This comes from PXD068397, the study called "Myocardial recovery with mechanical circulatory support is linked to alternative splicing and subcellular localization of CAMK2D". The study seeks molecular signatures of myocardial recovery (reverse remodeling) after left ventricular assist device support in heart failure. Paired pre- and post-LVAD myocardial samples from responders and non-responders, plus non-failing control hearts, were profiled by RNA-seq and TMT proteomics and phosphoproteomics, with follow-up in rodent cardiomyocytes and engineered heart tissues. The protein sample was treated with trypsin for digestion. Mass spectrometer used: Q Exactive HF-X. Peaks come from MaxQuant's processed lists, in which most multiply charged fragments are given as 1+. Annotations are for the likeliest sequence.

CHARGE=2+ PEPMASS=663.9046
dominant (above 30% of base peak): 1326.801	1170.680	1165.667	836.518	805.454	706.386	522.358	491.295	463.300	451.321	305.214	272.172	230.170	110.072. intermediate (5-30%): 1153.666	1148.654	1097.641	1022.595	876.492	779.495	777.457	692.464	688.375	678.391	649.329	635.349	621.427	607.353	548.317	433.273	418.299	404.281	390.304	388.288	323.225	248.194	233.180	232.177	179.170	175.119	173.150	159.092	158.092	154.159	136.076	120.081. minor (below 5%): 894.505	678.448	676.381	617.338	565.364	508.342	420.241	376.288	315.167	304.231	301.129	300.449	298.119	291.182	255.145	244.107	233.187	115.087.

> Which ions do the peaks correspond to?
y1+	451.321
y2+	522.358
y3+	621.427
y4+	692.464
y5+	779.495
y6+	836.518
b1+	491.295
b2+	548.317
b3+	635.349
b4+	706.386
b5+	805.454
b6+	876.492
b3-H2O+	617.338
b4-H2O+	688.375
a1+	463.300
a3+	607.353
a4+	678.391
a5+	777.457
precursor+	1326.801
internal GSAV	315.167
immonium W	159.092
tag ion	305.214

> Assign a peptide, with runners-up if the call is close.
[TMTpro]-WGSAVAK[TMTpro]
Estimated probability: 0.99
Next best: none

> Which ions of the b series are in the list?
b1, b2, b3, b4, b5 and b6.

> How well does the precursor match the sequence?
A theoretical m/z of 663.9049 puts the error at -0.5 ppm.

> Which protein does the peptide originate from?
Glycerol-3-phosphate dehydrogenase 1-like protein (GPD1L, Q8N335), residues 16 to 22.

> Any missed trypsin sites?
No.